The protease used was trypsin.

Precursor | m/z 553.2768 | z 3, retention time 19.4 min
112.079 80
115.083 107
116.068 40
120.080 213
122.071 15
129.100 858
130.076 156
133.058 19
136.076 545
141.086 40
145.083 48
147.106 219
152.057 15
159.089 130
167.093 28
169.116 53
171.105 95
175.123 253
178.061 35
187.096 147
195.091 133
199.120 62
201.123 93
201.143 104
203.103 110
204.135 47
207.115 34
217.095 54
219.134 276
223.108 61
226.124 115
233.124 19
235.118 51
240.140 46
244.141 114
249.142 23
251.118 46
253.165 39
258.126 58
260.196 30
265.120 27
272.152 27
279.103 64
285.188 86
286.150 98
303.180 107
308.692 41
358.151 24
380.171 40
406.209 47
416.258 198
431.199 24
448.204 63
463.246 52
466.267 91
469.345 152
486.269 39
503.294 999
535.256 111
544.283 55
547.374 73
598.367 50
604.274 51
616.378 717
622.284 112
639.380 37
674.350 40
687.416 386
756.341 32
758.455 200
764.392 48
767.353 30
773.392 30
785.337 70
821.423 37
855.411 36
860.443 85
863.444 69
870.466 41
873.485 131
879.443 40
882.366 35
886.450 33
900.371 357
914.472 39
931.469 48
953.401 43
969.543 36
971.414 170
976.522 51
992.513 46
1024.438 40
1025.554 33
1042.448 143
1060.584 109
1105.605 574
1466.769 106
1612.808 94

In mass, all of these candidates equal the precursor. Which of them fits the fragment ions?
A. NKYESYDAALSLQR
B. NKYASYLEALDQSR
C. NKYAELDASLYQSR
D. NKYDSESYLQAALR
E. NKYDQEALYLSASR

A
Count of matched b and y ions: 15 for A, 2 for B, 1 for C, 1 for D and 1 for E.

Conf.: probable
Matched peaks:
303.180,y2
416.258,y3
503.294,y4
616.378,y5
308.692,y5^2+
687.416,y6
758.455,y7
873.485,y8
406.209,b3
535.256,b4
622.284,b5
785.337,b6
900.371,b7
971.414,b8
1042.448,b9
286.150,y2-17
486.269,y4-17
598.367,y5-18
195.091,b3-17^2+
604.274,b5-18
882.366,b7-18
953.401,b8-18
1024.438,b9-18
201.123,internal LS
136.076,immonium Y